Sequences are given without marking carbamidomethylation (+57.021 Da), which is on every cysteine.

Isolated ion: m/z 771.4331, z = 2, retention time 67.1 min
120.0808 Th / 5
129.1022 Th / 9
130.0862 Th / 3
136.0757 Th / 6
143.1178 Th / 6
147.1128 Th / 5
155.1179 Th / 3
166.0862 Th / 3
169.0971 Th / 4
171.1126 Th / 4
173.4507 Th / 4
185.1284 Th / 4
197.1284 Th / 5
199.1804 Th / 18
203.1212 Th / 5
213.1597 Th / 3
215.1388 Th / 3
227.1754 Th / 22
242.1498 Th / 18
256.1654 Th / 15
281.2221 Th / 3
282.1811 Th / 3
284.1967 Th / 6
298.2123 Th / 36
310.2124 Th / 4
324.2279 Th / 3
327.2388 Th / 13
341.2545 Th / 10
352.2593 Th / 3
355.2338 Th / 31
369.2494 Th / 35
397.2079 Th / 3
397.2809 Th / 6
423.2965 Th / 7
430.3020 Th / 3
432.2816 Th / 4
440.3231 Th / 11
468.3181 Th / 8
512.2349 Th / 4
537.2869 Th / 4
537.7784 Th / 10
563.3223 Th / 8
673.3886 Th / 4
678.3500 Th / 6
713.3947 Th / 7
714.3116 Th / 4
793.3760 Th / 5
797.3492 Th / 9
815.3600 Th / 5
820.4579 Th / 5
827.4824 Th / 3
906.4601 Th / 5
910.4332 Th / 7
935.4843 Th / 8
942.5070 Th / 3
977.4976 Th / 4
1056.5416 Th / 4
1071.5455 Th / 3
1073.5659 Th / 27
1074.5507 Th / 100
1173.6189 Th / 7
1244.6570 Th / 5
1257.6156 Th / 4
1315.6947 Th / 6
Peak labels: y1 +K 147.1128; y4 +ATI 432.2816; y5 +M 563.3223; y6 +D 678.3500; y7 +N[Deamidated] 793.3760; y8 +I 906.4601; y9 +A 977.4976; y10 +P 1074.5507; y10++ 537.7784; y11 +V 1173.6189; y12 +A 1244.6570; y13 +A 1315.6947; b2 +LL 227.1754; b3 +A 298.2123; b4 +A 369.2494; b5 +V 468.3181; y1-H2O 129.1022; y1-NH3 130.0862; y10-H2O 1056.5416; a2 199.1804; a4 341.2545; a5 440.3231; int AV-CO 143.1178; int PA 169.0971; int AV 171.1126; int LA 185.1284; int VP 197.1284; int TI 215.1388; int AAV 242.1498; int LAA 256.1654; int PAI 282.1811; int LAAV 355.2338; int PAIN[Deamidated] 397.2079; int PAIN[Deamidated]D 512.2349
Peptide: LLAAVPAIN[Deamidated]DMATIK
Assignment confidence: 99%
Mods: deamidation on N9; Molecular formula: C69H120N16O21S; Intensity explained: 71%; Cleavages seen: 11 of 14; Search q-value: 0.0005; Order not shown by the fragments: A12-I14

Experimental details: Organisms in this study: Sulfurospirillum multivorans and Sulfurospirillum cavolei NBRC 109482. Experimental condition: material: cells; extract: crude extract, short SDS gel cleanup. Enzyme used for proteolysis: trypsin. Data were collected with HCD fragmentation on Orbitrap Fusion.